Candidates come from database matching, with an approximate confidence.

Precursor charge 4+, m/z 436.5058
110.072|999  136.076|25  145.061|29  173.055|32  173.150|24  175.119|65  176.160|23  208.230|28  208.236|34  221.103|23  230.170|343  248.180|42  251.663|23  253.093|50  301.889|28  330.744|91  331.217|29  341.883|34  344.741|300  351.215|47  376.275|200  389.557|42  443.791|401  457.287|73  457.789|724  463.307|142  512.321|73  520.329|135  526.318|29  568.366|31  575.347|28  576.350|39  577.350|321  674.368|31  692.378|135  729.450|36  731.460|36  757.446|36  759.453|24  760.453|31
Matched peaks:
ion	m/z
imm H	110.072
b4²⁺	457.789
whole tag	230.170
y4	577.350
b2²⁺	344.741
y1	376.275
y2	463.307
y3	520.329
y5	692.378
internal HD	253.093
b5³⁺	351.215
b6³⁺	389.557
internal DG	173.055
y5-H2O	674.368
b5²⁺	526.318
internal GS	145.061
b1	331.217
y3-H2O²⁺	251.663
Plausible peptides:
1) [+229.1629]-TK[+229.1629]PEHDGGSK[+229.1629] (confident)
Modifications: a TMT 6/10/11-plex tag on the N-terminus, a TMT 6/10/11-plex tag on K2 and a TMT 6/10/11-plex tag on K10; Bond coverage: 8 of 9; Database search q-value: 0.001; Measured neutral mass: 1741.994 Da

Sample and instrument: The origin of the sample is Mus musculus. Conditions of this sample: material: heart; mixed conditions: sexes and strains or genotypes in one TMT set; fraction: 3. The proteins underwent trypsin digestion. Instrument = Q Exactive HF; fragmentation = HCD.